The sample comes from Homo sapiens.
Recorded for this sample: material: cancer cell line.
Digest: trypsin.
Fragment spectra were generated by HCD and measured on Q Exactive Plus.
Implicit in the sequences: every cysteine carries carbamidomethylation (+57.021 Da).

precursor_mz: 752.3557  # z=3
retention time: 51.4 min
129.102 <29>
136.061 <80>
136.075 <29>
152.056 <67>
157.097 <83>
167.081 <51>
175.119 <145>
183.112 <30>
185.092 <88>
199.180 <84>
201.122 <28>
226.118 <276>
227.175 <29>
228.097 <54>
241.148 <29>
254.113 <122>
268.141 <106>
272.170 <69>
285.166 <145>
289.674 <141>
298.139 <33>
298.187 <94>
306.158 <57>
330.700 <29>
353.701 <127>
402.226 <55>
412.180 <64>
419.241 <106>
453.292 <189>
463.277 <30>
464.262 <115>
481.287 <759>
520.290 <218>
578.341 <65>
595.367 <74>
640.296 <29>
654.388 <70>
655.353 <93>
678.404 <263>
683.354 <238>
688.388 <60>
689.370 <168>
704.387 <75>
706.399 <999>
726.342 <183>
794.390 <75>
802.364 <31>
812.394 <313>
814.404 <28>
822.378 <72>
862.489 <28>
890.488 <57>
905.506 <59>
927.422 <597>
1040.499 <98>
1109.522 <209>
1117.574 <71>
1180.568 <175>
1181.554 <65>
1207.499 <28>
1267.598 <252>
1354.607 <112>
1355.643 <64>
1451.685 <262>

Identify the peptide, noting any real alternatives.
QRPVPQPSSAS(+79.97)LDEYTLMR (95%); alternatively QRPVPQPSS(+79.97)ASLDEYTLMR (5%)
The doubt is over which residue is modified.

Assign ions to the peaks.
  136.08 Imm-Y
  157.10 PS-28 internal
  167.08 PS-18 internal
  175.12 y1
  185.09 PS internal
  226.12 PQ internal
  241.15 b4^2
  268.14 b2-17
  285.17 b2
  289.67 b5^2
  306.16 y2
  353.70 b6^2
  402.23 b7^2
  419.24 y3
  453.29 a4
  463.28 b4-18
  464.26 b4-17
  481.29 b4
  520.29 y4
  578.34 b5
  678.40 a6
  683.35 y5
  688.39 b6-18
  689.37 b6-17
  706.40 b6
  726.34 y13-98^2
  794.39 y6-18
  812.39 y6
  862.49 a8
  890.49 b8
  927.42 y7
  1040.50 y8
  1109.52 y9-98
  1117.57 b11-98
  1180.57 y10-98
  1207.50 y9
  1267.60 y11-98
  1451.69 y13-98

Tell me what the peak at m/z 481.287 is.
The signal at m/z 481.287 corresponds to b4, namely the first 4 residues (QRPV), charge 1+.